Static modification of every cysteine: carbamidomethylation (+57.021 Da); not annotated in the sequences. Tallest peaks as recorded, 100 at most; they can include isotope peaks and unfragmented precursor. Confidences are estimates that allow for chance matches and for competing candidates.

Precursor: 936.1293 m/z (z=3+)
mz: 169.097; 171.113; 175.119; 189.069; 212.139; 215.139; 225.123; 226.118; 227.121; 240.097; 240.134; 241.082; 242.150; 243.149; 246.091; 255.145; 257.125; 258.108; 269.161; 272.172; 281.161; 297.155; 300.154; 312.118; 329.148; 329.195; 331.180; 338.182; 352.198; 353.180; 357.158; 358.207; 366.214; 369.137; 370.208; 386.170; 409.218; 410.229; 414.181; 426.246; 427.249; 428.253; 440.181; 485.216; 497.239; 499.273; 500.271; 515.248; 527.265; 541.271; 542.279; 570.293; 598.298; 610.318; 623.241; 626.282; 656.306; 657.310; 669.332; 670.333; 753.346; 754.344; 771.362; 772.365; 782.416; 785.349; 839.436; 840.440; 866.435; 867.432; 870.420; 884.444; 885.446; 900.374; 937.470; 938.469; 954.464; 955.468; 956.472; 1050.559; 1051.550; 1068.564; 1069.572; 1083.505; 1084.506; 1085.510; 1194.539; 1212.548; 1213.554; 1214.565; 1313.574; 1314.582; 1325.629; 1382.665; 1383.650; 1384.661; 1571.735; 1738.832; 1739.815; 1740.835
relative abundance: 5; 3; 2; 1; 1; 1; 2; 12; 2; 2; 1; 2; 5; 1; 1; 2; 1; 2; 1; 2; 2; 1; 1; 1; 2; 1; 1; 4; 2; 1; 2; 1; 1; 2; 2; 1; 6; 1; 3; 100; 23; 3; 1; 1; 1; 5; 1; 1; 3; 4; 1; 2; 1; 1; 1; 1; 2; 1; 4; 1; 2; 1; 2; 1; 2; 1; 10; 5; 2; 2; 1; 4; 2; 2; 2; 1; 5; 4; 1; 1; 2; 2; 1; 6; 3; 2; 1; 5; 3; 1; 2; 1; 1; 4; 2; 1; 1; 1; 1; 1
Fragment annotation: 169.097: int. AP | 171.113: int. GI | 175.119: y1 | 189.069: int. GM | 225.123: b2-NH3 | 226.118: int. PAG | 227.121: int. PAG 13C | 240.097: int. QE-H2O | 240.134: int. APA | 242.150: b2 | 246.091: int. GMG | 255.145: y2-NH3 | 257.125: int. QQ | 258.108: int. QE | 272.172: y2 | 297.155: int. APAG | 300.154: int. GLE | 329.148: int. QEA | 329.195: y3 | 352.198: b3-H2O | 353.180: b3-NH3 | 357.158: int. PAGM | 370.208: b3 | 409.218: y4-NH3 | 414.181: int. PAGMG | 426.246: y4 | 427.249: y4 13C | 428.253: y4 13C2 | 527.265: int. PAGMGL | 541.271: y5 | 542.279: y5 13C | 570.293: b5 | 669.332: y6 | 670.333: y6 13C | 753.346: b8-H2O | 754.344: b8-H2O 13C | 771.362: b8 | 772.365: b8 13C | 782.416: y7 | 839.436: y8 | 840.440: y8 13C | 866.435: b9-H2O | 867.432: b9-H2O 13C | 884.444: b9 | 885.446: b9 13C | 954.464: y9 | 955.468: y9 13C | 956.472: y9 13C2 | 1050.559: b11-H2O | 1051.550: b11-NH3 | 1068.564: b11 | 1069.572: b11 13C | 1083.505: y10 | 1084.506: y10 13C | 1085.510: y10 13C2 | 1194.539: y11-H2O | 1212.548: y11 | 1213.554: y11 13C | 1214.565: y11 13C2 | 1325.629: y12 | 1382.665: y13
Best candidate: LQQEAGSGILAPAGMGLEEDGLQDPGPR
Conf.: firm, 99%
Modified residues: none | Formula: C118H192N34O43S | Calculated mass: 2805.3603 Da | Mass error: +2.0 ppm | Explained intensity: 83% | Cleavages seen: 19 of 27 | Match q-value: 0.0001 | Organism: Mus musculus | Neutral mass: 2805.366 Da | Residues whose order the peaks leave open: L1-Q2, E4-A5, G6-G8, L10-A11, P12-M15

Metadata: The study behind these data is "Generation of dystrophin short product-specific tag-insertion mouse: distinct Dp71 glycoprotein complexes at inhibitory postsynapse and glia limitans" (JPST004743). Organism(s): Mus musculus. Anti-HA immunoprecipitation of Dp71 complexes from adult mouse brain tissue; LC-MS/MS on a Q Exactive. The protease here was trypsin. Acquisition details: instrument Q Exactive, fragmentation HCD.